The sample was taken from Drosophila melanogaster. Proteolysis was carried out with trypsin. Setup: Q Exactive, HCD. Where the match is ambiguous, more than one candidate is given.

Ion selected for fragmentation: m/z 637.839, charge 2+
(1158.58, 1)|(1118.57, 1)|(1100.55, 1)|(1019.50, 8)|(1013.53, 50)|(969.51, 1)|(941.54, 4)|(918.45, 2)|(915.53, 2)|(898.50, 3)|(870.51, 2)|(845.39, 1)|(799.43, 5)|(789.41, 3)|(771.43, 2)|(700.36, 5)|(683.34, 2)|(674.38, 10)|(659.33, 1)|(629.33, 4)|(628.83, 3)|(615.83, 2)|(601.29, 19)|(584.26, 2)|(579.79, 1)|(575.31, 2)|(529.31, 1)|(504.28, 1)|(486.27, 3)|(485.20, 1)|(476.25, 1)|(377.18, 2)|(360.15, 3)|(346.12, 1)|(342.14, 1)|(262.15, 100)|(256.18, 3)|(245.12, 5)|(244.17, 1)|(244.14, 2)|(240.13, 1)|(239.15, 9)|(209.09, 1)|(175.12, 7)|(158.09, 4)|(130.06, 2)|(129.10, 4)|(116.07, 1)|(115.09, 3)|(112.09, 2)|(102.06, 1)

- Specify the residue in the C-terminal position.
  R = arginine.

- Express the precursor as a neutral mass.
  Neutral mass = 2 × (m/z − 1.00728) = 1273.663 Da.

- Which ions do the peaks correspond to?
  {"E immonium": 102.06, "R-NH3 immonium": 112.09, "y1-NH3": 158.09, "y1": 175.12, "b2-NH3": 239.15, "y2-H2O": 244.14, "y2-NH3": 245.12, "b2": 256.18, "y2": 262.15, "TED internal": 346.12, "y3-NH3": 360.15, "y3": 377.18, "y4": 476.25, "b4": 486.27, "y5": 575.31, "y10-NH3++": 579.79, "b5-NH3": 584.26, "b5": 601.29, "prec-H2O++": 628.83, "prec-H2O++ iso1": 629.33, "y6": 674.38, "b6-NH3": 683.34, "b6": 700.36, "a7": 771.43, "y7": 789.41, "b7": 799.43, "a8": 870.51, "b8": 898.50, "y8": 918.45, "b9": 1013.53, "y9": 1019.50, "b10": 1100.55, "y10-NH3": 1158.58}

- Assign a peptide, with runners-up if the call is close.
  VRTEDVVVDSR
Probability: 99%

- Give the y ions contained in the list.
  y1, y2, y3, y4, y5, y6, y7, y8 and y9.